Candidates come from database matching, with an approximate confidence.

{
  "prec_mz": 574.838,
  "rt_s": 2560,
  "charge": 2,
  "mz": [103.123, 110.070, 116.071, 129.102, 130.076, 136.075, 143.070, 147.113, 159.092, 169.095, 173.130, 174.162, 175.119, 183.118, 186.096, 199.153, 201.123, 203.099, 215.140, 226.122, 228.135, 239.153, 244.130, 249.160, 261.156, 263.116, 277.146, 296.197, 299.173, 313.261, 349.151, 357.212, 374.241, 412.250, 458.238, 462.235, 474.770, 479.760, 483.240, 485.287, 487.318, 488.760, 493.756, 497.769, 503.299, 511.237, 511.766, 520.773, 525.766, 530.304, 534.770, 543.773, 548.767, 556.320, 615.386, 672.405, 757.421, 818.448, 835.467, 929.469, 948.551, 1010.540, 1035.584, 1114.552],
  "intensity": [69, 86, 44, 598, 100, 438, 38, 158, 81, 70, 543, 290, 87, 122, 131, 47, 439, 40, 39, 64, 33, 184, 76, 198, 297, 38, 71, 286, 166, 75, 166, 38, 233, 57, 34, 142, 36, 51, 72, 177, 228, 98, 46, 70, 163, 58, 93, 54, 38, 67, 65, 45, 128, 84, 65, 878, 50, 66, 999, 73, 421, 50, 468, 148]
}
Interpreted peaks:
129.102: y1-H2O
136.075: Imm-Y
147.113: y1
173.130: a2
201.123: b2
228.135: internal LN
244.130: y2-NH3
261.156: y2
296.197: b3-H2O
299.173: internal GQL
349.151: internal YGQ
357.212: y3-NH3
374.241: y3
462.235: internal LYGQ
487.318: y4
615.386: y5
672.405: y6
757.421: b7-H2O
818.448: y7-NH3
835.467: y7
948.551: y8
1035.584: y9
Likeliest peptide: LSLYGQLLNK
Confidence: 0.99
Monoisotopic mass: 1147.6601 Da; Intensity explained: 65%; Measured neutral mass: 1147.661 Da

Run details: Digest: trypsin.